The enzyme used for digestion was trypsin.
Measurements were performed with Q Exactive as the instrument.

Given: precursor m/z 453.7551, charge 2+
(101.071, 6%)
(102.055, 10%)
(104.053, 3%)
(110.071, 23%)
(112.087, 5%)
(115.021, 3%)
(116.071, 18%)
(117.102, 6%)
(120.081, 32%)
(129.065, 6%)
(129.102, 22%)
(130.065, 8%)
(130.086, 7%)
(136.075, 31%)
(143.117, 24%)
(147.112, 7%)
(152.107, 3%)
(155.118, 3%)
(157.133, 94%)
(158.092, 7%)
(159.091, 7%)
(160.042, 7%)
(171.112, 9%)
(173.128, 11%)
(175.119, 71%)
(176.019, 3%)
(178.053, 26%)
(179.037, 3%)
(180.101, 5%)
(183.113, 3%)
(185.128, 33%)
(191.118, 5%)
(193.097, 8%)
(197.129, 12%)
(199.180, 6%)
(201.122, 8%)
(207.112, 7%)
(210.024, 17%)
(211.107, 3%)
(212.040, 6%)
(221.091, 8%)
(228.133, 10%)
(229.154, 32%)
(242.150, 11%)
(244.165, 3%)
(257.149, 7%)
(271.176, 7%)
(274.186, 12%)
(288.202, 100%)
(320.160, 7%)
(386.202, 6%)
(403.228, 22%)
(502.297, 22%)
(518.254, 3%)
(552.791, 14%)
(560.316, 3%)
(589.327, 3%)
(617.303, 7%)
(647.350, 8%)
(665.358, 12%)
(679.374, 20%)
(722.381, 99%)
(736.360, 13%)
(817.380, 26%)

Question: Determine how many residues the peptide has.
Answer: Residue count: 8.

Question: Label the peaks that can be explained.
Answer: 175.119 y1 +R | 403.228 y3 +LD | 502.297 y4 +V | 665.358 y5 +Y | 722.381 y6 +G | 185.128 b2 +AL | 242.150 b3 +G | 158.092 y1-NH3 | 386.202 y3-NH3 | 647.350 y5-H2O | 157.133 a2 | 143.117 internal LG-CO | 171.112 internal LG | 193.097 internal GY-CO | 221.091 internal GY | 320.160 internal GYV | 112.087 imm R-NH3 | 136.075 imm Y

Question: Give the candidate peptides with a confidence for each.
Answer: ALGYVLDR
Estimated probability: 90%
Alternative assignments: ALGYVDLR (5%)
These differ by one swap of neighbours.

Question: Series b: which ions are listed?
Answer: b2 and b3.

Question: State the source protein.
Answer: Inositol polyphosphate-5-phosphatase A (INPP5A, Q14642, Homo sapiens), residues 209 to 216 (not unique: other genes encoding it, 1).

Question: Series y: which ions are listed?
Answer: y1, y3, y4, y5 and y6.